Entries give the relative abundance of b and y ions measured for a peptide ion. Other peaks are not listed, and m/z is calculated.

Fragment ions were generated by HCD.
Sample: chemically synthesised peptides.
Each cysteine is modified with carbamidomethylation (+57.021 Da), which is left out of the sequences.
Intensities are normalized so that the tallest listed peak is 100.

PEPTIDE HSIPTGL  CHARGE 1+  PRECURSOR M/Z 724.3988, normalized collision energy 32
189.123	2	y2
225.098	100	b2
338.182	96	b3
387.224	82	y4
500.308	22	y5
536.283	3	b5
593.304	2	b6

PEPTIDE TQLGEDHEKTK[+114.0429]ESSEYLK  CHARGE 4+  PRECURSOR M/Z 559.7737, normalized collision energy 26
147.113	3	y1
230.114	20	b2
343.198	2	b3
423.260	1	y3
531.602	2	y12+++
569.944	4	y13+++
570.270	3	b10++
612.958	2	y14+++
631.966	27	y15+++
663.849	1	y10++
669.660	100	y16+++
712.347	6	y17+++
726.367	2	y6
728.370	3	y11++
796.899	1	y12++
855.409	1	y7
947.445	2	y15++

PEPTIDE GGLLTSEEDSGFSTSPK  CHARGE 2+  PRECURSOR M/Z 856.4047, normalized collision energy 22
147.113	1	y1
228.134	60	b3
244.166	43	y2
331.198	25	y3
341.218	40	b4
432.245	8	y4
442.266	49	b5
519.277	28	y5
529.298	11	b6
635.775	3	y12++
658.341	15	b7
666.346	10	y6
686.299	15	y13++
723.367	20	y7
742.841	41	y14++
787.383	12	b8
799.383	6	y15++
810.399	24	y8
827.894	1	y16++
902.410	9	b9
925.426	35	y9
989.442	8	b10
1046.464	5	b11
1054.469	55	y10
1183.511	42	y11
1193.532	11	b12
1270.543	94	y12
1280.564	5	b13
1371.591	100	y13
1381.612	6	b14
1468.644	17	b15
1484.675	6	y14

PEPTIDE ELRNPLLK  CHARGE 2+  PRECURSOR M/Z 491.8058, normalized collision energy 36
147.113	43	y1
257.143	3	b4++
260.197	24	y2
305.669	17	b5++
399.235	11	b3
427.285	7	y7++
470.334	4	y4
513.278	100	b4
610.331	7	b5
723.415	67	b6
740.478	3	y6
836.499	23	b7

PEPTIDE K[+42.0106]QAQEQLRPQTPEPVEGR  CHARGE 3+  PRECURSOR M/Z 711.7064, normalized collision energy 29
232.140	7	y2
299.171	26	b2
370.208	8	b3
498.267	1	b4
512.780	2	b8++
555.283	1	y10++
557.304	10	y5
627.310	1	b5
633.333	9	y11++
689.875	7	y12++
753.905	11	y13++
783.400	6	y7
818.426	18	y14++
882.455	24	y15++
884.447	1	y8
917.974	100	y16++
982.003	17	y17++
1109.559	6	y10

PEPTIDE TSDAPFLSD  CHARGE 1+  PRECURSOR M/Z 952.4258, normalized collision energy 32
189.087	6	b2
221.077	10	y2
304.114	48	b3
334.161	23	y3
375.151	30	b4
472.204	21	b5
578.282	100	y5
619.272	16	b6
649.319	14	y6
732.356	15	b7
819.388	7	b8